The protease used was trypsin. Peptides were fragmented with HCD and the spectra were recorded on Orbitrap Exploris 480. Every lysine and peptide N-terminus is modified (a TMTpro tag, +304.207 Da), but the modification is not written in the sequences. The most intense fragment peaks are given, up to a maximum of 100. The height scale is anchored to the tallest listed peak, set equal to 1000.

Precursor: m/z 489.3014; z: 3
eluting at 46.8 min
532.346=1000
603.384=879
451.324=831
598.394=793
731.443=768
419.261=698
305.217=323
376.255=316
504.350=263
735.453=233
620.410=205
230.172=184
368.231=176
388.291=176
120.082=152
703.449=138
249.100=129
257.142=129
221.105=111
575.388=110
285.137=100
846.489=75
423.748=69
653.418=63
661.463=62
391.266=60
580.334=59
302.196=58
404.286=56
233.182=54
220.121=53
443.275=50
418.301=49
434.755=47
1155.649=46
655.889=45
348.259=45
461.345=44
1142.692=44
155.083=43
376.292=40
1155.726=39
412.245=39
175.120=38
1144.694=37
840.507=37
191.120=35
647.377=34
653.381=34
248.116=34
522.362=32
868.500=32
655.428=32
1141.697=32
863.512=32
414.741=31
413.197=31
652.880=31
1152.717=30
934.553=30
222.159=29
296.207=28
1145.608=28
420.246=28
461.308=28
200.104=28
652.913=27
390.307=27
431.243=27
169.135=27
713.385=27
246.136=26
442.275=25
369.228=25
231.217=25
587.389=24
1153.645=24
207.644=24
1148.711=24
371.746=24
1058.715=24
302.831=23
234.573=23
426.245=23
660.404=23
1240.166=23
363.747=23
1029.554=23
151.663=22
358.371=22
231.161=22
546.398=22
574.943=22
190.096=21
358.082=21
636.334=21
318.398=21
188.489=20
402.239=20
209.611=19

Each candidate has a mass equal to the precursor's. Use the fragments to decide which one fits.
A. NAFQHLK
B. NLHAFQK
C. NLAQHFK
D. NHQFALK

C

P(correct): 99%
Peak labels: y1 = 451.32, y2 = 598.39, y3 = 735.45, y3 2+ = 368.23, y4 = 863.51, y5 = 934.55, b1 = 419.26, b2 = 532.35, b3 = 603.38, b4 = 731.44, b5 = 868.50, b5 2+ = 434.76, y4-NH3 = 846.49, y4-NH3 2+ = 423.75, b5-NH3 2+ = 426.25, a1 = 391.27, a2 = 504.35, a3 = 575.39, a4 = 703.45, a5 = 840.51, internal AQ = 200.10, internal HF-CO = 257.14, internal HF = 285.14, internal QHF = 413.20, imm(F) = 120.08, whole tag = 305.22